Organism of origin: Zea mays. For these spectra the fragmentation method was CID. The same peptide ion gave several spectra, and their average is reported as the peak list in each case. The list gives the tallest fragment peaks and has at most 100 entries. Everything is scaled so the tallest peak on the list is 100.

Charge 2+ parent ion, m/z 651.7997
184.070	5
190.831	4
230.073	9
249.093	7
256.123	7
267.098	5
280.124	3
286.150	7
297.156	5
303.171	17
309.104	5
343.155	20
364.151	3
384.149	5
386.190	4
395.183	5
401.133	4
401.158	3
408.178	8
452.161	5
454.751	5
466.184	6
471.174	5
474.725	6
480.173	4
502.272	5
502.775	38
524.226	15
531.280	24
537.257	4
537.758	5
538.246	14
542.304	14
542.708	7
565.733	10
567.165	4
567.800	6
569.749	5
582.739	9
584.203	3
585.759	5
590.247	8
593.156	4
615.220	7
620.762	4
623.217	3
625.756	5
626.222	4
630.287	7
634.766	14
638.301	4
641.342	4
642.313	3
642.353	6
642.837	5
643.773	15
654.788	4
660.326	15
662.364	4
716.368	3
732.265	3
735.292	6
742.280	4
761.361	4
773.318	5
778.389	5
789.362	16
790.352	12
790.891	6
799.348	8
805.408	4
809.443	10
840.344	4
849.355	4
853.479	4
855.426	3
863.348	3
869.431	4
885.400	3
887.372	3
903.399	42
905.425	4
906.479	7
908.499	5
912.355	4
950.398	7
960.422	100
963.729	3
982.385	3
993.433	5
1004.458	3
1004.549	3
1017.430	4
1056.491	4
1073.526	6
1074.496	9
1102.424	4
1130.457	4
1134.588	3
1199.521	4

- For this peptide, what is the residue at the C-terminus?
  Residue: arginine (R).

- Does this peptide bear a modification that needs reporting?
  No, there is none to report.

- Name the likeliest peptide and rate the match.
  NDIGNEELDQR, very high

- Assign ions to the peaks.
  230.073 b2; 286.150 y2-NH3; 303.171 y2; 343.155 b3; 395.183 y6^2; 531.280 y4; 537.257 y9^2; 537.758 y9^2 isotope; 585.759 y10-H2O^2; 626.222 b6-NH3; 642.313 y5-H2O; 660.326 y5; 789.362 y6; 790.352 y6 isotope; 903.399 y7; 960.422 y8; 982.385 b9-H2O; 1056.491 y9-NH3

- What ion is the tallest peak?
  m/z 960.422 is assigned as y8, that is, the last 8 residues (GNEELDQR), charge 1+.

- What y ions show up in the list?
  y2, y4, y5, y6, y7, y8 and y9.

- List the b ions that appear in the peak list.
  b2 and b3.

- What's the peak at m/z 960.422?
  What appears at m/z 960.422 is y8, namely the last 8 residues (GNEELDQR), charge 1+.